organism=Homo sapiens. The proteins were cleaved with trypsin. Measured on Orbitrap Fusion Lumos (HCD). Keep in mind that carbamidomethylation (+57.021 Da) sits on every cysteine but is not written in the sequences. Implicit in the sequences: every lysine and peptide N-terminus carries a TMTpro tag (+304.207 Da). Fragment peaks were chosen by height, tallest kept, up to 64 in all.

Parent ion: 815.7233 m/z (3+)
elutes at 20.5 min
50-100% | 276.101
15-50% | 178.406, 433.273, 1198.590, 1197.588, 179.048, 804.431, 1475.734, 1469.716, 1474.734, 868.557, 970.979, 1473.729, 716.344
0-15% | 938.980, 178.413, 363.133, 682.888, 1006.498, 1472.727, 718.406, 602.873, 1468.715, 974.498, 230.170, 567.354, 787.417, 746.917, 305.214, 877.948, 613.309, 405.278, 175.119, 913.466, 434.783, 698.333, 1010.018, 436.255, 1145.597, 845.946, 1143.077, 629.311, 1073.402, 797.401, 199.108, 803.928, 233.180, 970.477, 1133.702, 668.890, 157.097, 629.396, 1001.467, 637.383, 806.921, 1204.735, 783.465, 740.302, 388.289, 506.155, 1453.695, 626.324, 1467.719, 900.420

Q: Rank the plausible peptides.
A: MKPPAACAGDM(ox)ADAASPC (very strong)

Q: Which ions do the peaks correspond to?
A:
m/z 179.048: y1
m/z 276.101: y2
m/z 305.214: intact tag
m/z 363.133: y3
m/z 434.783: b2++
m/z 436.255: b1
m/z 567.354: b5++
m/z 602.873: b6++
m/z 682.888: b7++
m/z 718.406: b8++
m/z 746.917: b9++
m/z 804.431: b10++
m/z 868.557: b2
m/z 877.948: b11++
m/z 913.466: b12++
m/z 970.979: b13++
m/z 1006.498: b14++
m/z 1133.702: b5
m/z 1204.735: b6

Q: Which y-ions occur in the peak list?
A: y1, y2 and y3.

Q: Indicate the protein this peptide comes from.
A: Thimet oligopeptidase (THOP1, P52888), residues 1 to 18.